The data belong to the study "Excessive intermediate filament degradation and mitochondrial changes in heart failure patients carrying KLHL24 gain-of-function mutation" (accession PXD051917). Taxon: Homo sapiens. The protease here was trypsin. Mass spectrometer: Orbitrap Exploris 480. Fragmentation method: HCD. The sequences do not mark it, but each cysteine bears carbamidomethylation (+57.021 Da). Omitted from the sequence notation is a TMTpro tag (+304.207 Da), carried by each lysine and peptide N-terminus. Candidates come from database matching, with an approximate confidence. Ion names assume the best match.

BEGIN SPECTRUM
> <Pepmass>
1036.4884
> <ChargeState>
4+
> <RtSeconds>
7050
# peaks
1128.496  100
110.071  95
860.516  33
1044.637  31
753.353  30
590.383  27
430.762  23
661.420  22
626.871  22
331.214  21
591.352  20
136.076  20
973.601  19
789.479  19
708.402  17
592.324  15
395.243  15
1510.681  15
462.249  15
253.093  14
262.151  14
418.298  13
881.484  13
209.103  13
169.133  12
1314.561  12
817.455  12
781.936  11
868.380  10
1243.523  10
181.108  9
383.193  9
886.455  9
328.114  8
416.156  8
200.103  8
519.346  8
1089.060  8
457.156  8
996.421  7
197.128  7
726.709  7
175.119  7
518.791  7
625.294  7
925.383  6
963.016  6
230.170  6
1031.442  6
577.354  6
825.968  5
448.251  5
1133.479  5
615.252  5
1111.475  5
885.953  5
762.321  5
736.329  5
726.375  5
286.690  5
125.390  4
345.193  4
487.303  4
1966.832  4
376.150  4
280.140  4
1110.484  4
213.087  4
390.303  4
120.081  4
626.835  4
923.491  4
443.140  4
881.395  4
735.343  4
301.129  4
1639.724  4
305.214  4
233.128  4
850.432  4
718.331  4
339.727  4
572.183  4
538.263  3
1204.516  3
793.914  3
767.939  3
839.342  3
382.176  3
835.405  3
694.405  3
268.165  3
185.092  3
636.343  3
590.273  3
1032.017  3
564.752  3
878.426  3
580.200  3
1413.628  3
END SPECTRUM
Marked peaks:
  175.12 y1 +R
  262.15 y2 +S
  538.26 y4 +FE
  625.29 y5 +S
  753.35 y6 +Q
  868.38 y7 +D
  1031.44 y8 +Y
  1128.50 y9 +P
  564.75 y9²⁺
  1243.52 y10 +D
  1314.56 y11 +A
  1413.63 y12 +V
  1510.68 y13 +P
  1639.72 y14 +E
  1966.83 y17 +PDD
  418.30 b1 +I
  519.35 b2 +T
  590.38 b3 +A
  661.42 b4 +A
  789.48 b5 +Q
  860.52 b6 +A
  973.60 b7 +L
  1044.64 b8 +A
  591.35 b9²⁺ +H
  626.87 b10²⁺ +A
  708.40 b11²⁺ +Y
  781.94 b12²⁺ +F
  817.46 b13²⁺ +A
  881.48 b14²⁺ +Q
  963.02 b15²⁺ +Y
  1089.06 b17²⁺ +HD
  726.38 b17³⁺
  835.41 b20³⁺ +PDD
  878.43 b21³⁺ +E
  735.34 y6-H2O
  736.33 y6-NH3
  1110.48 y9-H2O
  1111.48 y9-NH3
  390.30 a1
  169.13 internal PV-CO
  181.11 internal AH-CO
  185.09 internal DP-CO
  197.13 internal PV
  200.10 internal AQ
  209.10 internal AH
  213.09 internal DP
  253.09 internal HD
  268.17 internal PVA
  280.14 internal AHA
  301.13 internal YH
  328.11 internal DPD
  376.15 internal DPY
  382.18 internal AYF
  383.19 internal PVAD
  416.16 internal YHD
  443.14 internal DPDD
  457.16 internal PDDE
  110.07 immonium H
  120.08 immonium F
  136.08 immonium Y
  305.21 cleaved tag
  726.71 b17³⁺+i
ID: ITAAQALAHAYFAQYHDPDDEPVADPYDQSFESR
Est. probability: 0.99
Elemental formula: C179[13C]7H265N45[15N]2O61
Error: -0.2 ppm
Explained intensity: 77%
Bonds covered: 29 of 33
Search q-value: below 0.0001
Protein's organism: Homo sapiens